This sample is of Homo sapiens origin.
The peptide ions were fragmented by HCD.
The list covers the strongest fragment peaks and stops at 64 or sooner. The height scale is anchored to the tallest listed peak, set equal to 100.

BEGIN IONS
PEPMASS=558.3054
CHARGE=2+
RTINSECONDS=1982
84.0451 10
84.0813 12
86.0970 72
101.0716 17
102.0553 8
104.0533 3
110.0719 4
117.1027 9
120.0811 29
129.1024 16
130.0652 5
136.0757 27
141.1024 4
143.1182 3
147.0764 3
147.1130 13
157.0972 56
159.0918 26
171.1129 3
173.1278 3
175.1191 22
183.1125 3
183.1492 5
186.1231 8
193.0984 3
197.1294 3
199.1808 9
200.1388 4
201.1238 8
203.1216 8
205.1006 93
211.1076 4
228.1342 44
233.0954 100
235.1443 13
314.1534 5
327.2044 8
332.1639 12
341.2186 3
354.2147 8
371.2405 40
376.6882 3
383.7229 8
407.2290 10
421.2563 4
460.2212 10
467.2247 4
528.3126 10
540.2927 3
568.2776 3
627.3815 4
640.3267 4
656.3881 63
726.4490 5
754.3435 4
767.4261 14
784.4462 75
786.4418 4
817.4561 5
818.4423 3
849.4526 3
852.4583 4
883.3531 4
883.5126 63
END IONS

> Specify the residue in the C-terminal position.
Residue: arginine (R).

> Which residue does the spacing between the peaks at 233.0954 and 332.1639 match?
It works out to 99.0685, which fits valine (V) (residue mass 99.0684).

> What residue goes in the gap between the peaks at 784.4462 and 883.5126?
Gap: 99.0664 | Match: valine (V) | Residue mass: 99.0684

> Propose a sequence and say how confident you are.
TMVQVWPVR
Assignment confidence: confident, 99%
Alternative assignments: n/a

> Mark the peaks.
[(233.0954, "b2"), (205.1006, "a2"), (784.4462, "y6"), (883.5126, "y7"), (656.3881, "y5"), (228.1342, "internal-VQ"), (371.2405, "y3"), (159.0918, "imm(W)"), (175.1191, "y1"), (101.0716, "imm(Q)"), (767.4261, "y6-NH3"), (332.1639, "b3"), (460.2212, "b4"), (84.0451, "imm(Q-NH3)"), (354.2147, "y3-NH3"), (327.2044, "internal-VQV"), (314.1534, "b3-H2O"), (200.1388, "internal-VQ-CO"), (104.0533, "imm(M)"), (540.2927, "y4-NH3"), (197.1294, "internal-PV")]

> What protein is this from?
V-type proton ATPase catalytic subunit A (ATP6V1A, P38606), residues 204 to 212.

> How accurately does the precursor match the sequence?
The calculated m/z comes out at 558.3051, for an error of +0.5 ppm.